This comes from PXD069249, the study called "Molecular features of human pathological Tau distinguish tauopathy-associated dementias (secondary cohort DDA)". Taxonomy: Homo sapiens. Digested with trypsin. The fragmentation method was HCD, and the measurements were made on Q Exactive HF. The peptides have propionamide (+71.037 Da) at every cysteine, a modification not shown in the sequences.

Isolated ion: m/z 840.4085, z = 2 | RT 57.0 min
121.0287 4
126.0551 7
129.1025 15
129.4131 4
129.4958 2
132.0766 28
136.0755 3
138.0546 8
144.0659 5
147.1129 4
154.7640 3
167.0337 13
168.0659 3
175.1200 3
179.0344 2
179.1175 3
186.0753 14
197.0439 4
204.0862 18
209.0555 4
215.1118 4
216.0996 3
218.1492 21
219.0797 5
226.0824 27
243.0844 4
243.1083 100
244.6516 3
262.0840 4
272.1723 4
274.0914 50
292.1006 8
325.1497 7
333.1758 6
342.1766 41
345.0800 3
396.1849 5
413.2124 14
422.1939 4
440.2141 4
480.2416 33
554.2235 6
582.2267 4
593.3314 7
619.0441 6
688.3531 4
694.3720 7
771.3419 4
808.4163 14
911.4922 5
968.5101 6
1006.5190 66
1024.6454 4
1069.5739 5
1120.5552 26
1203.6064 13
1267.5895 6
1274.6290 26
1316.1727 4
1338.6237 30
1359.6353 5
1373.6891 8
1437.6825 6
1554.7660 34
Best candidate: NQVAM(ox)NPTNTIFDAK - 99%
Molecular formula: C71H114N20O25S; Calculated monoisotopic mass: 1678.7985 Da; Intensity explained: 60%; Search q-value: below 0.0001; Protein match: Heat shock-related 70 kDa protein 2 (HSPA2, P54652); Organism: Homo sapiens; Order not fixed by the main ion series: N1-Q2
Explained peaks:
- 129.10: y1-18
- 147.11: y1
- 215.11: a2
- 218.15: y2
- 219.08: internal-AM(ox)
- 226.08: b2-17
- 243.11: b2
- 262.08: internal-M(ox)N
- 325.15: b3-17
- 333.18: y3
- 342.18: b3
- 396.18: b4-17
- 413.21: b4
- 480.24: y4
- 593.33: y5
- 694.37: y6
- 771.34: b7
- 808.42: y7
- 1006.52: y9
- 1120.56: y10
- 1267.59: y11
- 1274.63: y12-64
- 1338.62: y12
- 1437.68: y13